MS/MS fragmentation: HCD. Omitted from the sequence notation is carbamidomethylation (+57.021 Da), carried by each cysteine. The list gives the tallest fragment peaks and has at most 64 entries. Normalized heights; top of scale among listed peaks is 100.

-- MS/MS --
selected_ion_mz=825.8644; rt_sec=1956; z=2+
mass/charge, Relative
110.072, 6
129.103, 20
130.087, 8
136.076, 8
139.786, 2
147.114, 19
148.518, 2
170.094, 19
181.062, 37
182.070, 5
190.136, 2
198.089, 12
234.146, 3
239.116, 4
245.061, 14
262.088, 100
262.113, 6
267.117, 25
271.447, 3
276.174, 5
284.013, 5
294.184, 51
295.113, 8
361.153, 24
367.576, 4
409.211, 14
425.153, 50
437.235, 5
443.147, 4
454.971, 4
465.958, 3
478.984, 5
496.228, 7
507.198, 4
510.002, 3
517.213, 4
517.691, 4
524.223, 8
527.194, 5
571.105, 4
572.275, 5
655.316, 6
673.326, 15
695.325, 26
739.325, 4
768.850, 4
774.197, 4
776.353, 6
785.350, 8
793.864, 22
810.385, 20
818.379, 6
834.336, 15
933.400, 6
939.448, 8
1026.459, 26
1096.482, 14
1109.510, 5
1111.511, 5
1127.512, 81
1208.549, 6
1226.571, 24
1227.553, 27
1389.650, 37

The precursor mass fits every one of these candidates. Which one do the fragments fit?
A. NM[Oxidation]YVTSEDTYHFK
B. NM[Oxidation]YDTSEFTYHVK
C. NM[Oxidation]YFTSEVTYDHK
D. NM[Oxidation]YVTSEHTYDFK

Option D: NM[Oxidation]YVTSEHTYDFK.

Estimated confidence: 0.99
Peak assignments: 110.072 (Imm-H) | 129.103 (y1-18) | 130.087 (y1-17) | 136.076 (Imm-Y) | 147.114 (y1) | 198.089 (b2-64) | 239.116 (HT internal) | 245.061 (b2-17) | 262.088 (b2) | 276.174 (y2-18) | 294.184 (y2) | 361.153 (b3-64) | 409.211 (y3) | 425.153 (b3) | 496.228 (a4) | 507.198 (b4-17) | 517.213 (HTYD internal) | 524.223 (b4) | 572.275 (y4) | 655.316 (y5-18) | 673.326 (y5) | 695.325 (y11(2+)) | 768.850 (y12(2+)) | 793.864 (prec-64(2+)) | 810.385 (y6) | 1026.459 (y8) | 1109.510 (y9-18) | 1127.512 (y9) | 1226.571 (y10) | 1389.650 (y11)